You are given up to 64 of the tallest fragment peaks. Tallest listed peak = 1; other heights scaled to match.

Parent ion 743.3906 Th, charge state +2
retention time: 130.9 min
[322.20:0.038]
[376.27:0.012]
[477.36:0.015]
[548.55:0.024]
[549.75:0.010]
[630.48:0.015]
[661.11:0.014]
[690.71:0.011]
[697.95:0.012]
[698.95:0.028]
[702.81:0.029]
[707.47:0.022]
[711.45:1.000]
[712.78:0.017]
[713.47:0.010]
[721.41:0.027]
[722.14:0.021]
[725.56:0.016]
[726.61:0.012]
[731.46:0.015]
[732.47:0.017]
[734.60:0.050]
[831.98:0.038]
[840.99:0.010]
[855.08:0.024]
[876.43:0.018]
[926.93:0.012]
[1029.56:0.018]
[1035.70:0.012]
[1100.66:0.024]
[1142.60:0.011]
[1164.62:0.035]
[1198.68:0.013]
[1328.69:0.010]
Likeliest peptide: [TMT6plex]-NLGFGM[Oxidation]GIEFR
Confidence: 90%
Chemical formula: C64[13C]4H105N16[15N]O18S
Precursor mass error: +1.2 ppm
Explained intensity: 8%
Bond coverage: 1 of 10
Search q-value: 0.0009
Protein's organism: Homo sapiens
Measured neutral mass: 1484.767 Da
Annotation:
- y2, 322.20
- p-H2O++, 734.60
- b9, 1164.62

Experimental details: This sample is of Homo sapiens origin. Proteins were cut into peptides with trypsin. Mass spectrometer: Orbitrap Fusion Lumos. Fragmentation method: CID. Fragment m/z values are accurate only to about 0.5.